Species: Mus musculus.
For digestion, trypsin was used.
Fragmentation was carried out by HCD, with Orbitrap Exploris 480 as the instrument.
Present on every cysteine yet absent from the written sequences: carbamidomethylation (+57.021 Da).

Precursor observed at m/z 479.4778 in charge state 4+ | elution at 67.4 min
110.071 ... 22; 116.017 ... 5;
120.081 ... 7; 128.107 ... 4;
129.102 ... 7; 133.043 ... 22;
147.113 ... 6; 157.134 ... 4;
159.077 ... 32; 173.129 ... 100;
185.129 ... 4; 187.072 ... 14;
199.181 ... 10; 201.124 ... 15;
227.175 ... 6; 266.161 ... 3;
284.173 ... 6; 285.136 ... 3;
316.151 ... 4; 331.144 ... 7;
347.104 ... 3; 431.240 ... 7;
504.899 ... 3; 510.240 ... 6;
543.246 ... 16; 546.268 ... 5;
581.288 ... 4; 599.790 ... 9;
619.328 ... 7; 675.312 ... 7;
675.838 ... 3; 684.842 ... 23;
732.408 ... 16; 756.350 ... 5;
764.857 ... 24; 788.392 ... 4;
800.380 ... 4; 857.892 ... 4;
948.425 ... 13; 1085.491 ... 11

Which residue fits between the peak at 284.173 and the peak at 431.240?
A residue mass of 147.068, that of phenylalanine (F), matches the observed gap of 147.067.

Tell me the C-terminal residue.
Residue: lysine (K).

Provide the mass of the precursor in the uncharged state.
1913.882 Da = 4 × (m/z − 1.00728).

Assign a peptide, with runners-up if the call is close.
1. TVDACGLIHCIEDFHK	very strong, 99%

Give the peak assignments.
[(147.113, "y1 +K"), (284.173, "y2 +H"), (431.240, "y3 +F"), (546.268, "y4 +D"), (675.312, "y5 +E"), (788.392, "y6 +I"), (948.425, "y7 +C"), (1085.491, "y8 +H"), (543.246, "y8^2+"), (599.790, "y9^2+ +I"), (684.842, "y11^2+ +GL"), (764.857, "y12^2+ +C"), (510.240, "y12^3+"), (800.380, "y13^2+ +A"), (857.892, "y14^2+ +D"), (201.124, "b2 +TV"), (316.151, "b3 +D"), (129.102, "y1-H2O"), (266.161, "y2-H2O"), (675.838, "y11-H2O^2+"), (756.350, "y12-NH3^2+"), (173.129, "a2"), (159.077, "internal DA-CO"), (187.072, "internal DA"), (199.181, "internal LI-CO"), (227.175, "internal LI"), (285.136, "internal FH"), (331.144, "internal CGL"), (347.104, "internal DAC"), (110.071, "H immonium"), (120.081, "F immonium"), (133.043, "C(cam) immonium")]

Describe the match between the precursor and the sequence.
Computed m/z 479.4764, giving +3.0 ppm error.

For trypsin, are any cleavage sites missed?
Zero.

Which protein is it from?
Lipoma-preferred partner homolog (Lpp, Q8BFW7), residues 516 to 531.